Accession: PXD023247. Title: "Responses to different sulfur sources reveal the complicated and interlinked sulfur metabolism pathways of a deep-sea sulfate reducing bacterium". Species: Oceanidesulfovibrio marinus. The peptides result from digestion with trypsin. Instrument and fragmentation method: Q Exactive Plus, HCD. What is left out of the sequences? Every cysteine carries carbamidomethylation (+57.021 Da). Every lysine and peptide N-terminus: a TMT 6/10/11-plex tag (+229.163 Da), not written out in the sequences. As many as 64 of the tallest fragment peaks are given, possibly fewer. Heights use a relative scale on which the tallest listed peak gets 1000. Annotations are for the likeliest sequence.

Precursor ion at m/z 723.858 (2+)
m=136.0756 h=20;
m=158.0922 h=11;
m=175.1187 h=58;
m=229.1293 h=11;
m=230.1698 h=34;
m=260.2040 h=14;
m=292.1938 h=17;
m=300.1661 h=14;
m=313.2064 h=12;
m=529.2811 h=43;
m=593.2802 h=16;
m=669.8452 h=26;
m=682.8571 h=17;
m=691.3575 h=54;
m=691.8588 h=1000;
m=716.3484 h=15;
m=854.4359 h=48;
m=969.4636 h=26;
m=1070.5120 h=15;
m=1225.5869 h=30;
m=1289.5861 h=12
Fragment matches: 691.86 -> precursor-CH4SO 2+ | 175.12 -> y1 | 854.44 -> y8 | 529.28 -> b3-CH4SO | 230.17 -> tag ion | 969.46 -> y9 | 136.08 -> Y immonium | 593.28 -> b3 | 1070.51 -> y10 | 300.17 -> y3-NH3 | 229.13 -> y2-NH3 | 158.09 -> y1-NH3
Shortlist:
1. M[Oxidation]TDSSTYVAAR	high, 90%
Elemental formula: C57[13C]4H100N15[15N]O22S; Theoretical neutral mass: 1445.7023 Da; Bonds covered: 4 of 10; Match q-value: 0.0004; Source protein: ABC transporter substrate-binding protein (DQK91_15525, A0A6P1ZGX9); Position in protein: 195-205; Precursor neutral mass: 1445.701 Da; Specificity: one end was not made by the enzyme; Residues whose order the peaks leave open: S4-A10